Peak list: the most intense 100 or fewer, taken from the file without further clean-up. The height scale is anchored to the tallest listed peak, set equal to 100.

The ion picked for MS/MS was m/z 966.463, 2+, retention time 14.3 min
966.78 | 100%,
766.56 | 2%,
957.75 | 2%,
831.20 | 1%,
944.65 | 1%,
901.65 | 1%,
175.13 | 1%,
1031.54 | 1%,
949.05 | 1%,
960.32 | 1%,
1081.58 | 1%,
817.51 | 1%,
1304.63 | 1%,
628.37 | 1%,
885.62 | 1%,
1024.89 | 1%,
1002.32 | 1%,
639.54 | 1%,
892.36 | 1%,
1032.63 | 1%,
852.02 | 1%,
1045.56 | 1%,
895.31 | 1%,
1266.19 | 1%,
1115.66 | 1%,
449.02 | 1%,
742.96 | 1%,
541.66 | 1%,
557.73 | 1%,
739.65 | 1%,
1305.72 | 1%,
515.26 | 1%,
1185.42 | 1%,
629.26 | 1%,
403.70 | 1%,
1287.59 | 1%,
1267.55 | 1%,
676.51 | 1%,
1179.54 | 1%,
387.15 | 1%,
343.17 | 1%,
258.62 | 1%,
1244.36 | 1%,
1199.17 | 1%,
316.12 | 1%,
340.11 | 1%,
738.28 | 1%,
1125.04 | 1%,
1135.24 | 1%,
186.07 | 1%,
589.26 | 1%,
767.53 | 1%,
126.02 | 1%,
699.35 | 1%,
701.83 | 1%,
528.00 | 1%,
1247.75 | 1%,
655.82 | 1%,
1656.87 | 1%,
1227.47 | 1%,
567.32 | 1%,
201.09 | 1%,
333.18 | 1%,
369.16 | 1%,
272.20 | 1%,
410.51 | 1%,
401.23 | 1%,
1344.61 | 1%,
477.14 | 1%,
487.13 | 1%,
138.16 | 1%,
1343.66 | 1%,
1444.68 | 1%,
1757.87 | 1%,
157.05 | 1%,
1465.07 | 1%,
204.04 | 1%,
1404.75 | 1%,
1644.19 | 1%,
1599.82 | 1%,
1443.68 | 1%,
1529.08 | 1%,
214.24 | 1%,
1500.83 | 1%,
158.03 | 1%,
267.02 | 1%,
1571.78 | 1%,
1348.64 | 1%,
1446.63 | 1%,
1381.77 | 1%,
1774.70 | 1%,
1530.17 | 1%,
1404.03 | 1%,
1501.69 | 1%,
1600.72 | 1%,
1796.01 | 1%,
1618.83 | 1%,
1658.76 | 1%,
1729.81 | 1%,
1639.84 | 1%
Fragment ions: 175.13: y1 +R, 333.18: y3 +GT, 589.26: y7, 817.51: y11, 1031.54: y13 +TL, 1247.75: y15 +SE, 1304.63: y16 +G, 766.56: y18^2 +AR, 831.20: y19^2 +E, 895.31: y20^2 +E, 272.20: b3 +AAE, 401.23: b4 +E, 628.37: b6 +AR, 901.65: b9 +GSE, 1002.32: b10 +T, 1115.66: b11 +L, 1343.66: b15, 1599.82: b19, 1656.87: b20 +G, 1757.87: b21 +T, 157.05: y1-18, 316.12: y3-17, 387.15: y4-17, 515.26: y6-17, 1287.59: y16-17, 1443.68: y17-17, 1639.84: b20-17, 1500.83: a18, 1571.78: a19, 1729.81: a21, 957.75: precursor-18^2, 629.26: b6+i, 1032.63: y13+i, 1305.72: y16+i, 1444.68: y17-17+i, 1600.72: b19+i
Putative peptide: AAEEARGSETLGGGGGGAAGTR, 99%
Monoisotopic mass: 1930.9093 Da
Explained intensity: 8%
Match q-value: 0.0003
Neutral mass: 1930.911 Da
Residues the ladder does not order: A5-R6, S8-E9, G16-A19

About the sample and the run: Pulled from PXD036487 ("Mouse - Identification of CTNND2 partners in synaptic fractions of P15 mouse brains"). Taxonomy: Mus musculus. Cleavage enzyme: trypsin. Data were collected with HCD fragmentation on Orbitrap Fusion. MS2 resolution: low (0.5 m/z tolerance).